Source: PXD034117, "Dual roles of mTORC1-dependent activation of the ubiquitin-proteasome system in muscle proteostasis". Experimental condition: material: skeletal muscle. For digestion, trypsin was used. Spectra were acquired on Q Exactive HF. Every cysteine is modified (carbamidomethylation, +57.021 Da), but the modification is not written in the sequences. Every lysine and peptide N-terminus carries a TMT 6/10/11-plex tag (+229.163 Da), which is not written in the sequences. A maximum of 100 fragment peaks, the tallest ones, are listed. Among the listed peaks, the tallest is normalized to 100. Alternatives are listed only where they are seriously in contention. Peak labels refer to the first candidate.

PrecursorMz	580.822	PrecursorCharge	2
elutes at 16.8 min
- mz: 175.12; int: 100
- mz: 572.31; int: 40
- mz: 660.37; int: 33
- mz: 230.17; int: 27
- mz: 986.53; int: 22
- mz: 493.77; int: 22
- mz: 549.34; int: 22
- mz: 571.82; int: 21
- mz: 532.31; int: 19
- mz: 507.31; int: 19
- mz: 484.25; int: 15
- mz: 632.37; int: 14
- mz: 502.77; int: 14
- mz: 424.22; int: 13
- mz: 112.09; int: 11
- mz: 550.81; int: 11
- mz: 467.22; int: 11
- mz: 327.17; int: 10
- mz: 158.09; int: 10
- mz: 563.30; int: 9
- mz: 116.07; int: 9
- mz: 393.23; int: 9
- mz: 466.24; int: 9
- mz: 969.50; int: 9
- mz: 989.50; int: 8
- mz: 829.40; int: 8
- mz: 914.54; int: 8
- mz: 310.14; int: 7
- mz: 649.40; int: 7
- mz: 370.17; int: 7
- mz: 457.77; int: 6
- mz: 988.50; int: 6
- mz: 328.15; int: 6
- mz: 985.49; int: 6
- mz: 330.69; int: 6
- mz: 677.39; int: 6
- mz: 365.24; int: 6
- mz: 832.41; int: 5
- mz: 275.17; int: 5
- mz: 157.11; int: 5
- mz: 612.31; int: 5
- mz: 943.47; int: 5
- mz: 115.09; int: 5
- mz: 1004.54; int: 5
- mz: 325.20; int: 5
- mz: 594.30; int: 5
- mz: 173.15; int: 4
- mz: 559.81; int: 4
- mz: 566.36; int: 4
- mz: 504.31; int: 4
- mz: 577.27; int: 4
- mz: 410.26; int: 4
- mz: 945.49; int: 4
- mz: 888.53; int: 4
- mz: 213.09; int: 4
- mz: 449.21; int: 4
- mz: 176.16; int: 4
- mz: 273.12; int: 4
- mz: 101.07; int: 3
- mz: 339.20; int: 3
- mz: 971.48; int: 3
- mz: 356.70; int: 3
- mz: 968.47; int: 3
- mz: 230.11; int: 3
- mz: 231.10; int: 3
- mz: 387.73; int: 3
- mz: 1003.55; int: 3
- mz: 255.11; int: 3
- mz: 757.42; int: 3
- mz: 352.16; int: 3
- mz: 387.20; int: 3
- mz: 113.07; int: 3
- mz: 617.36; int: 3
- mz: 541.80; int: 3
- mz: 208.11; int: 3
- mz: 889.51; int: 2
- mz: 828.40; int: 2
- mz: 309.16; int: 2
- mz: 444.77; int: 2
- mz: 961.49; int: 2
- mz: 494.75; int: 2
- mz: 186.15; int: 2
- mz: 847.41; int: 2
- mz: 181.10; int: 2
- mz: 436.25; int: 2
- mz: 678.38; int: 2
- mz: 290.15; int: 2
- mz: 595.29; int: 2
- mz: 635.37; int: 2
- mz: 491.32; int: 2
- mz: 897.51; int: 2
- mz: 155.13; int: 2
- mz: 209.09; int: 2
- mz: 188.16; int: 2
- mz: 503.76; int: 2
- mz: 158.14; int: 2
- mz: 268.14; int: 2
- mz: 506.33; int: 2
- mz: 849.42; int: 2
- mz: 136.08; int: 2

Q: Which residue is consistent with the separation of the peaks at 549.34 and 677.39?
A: Measured gap 128.05 versus residue mass 128.06: a match to glutamine (Q).

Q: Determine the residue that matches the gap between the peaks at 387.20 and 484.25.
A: Taking the difference yields 97.05, in agreement with proline (P), residue mass 97.05.

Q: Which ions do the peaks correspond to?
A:
y1+ +R 175.12
y2+ +D 290.15
y3+ +P 387.20
y4+ +P 484.25
y5+ +Q 612.31
b1+ +Y 393.23
b2+ +R 549.34
b3+ +Q 677.39
b4++ +P 387.73
b5++ +P 436.25
b6+ +D 986.53
b6++ 493.77
y1-H2O+ 157.11
y1-NH3+ 158.09
y2-NH3+ 273.12
y3-NH3+ 370.17
y4-H2O+ 466.24
y4-NH3+ 467.22
y5-H2O+ 594.30
y5-NH3+ 595.29
b2-NH3+ 532.31
b3-NH3+ 660.37
b4-NH3+ 757.42
b6-NH3+ 969.50
a1+ 365.24
a3+ 649.40
parent-H2O++ 571.82
parent-NH3++ 572.31
int. PD 213.09
int. PPD 310.14
Q immonium 101.07
R-NH3 immonium 112.09
Y immonium 136.08
tag ion 230.17

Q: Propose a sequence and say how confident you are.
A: YRQPPDR
Est. probability: 99%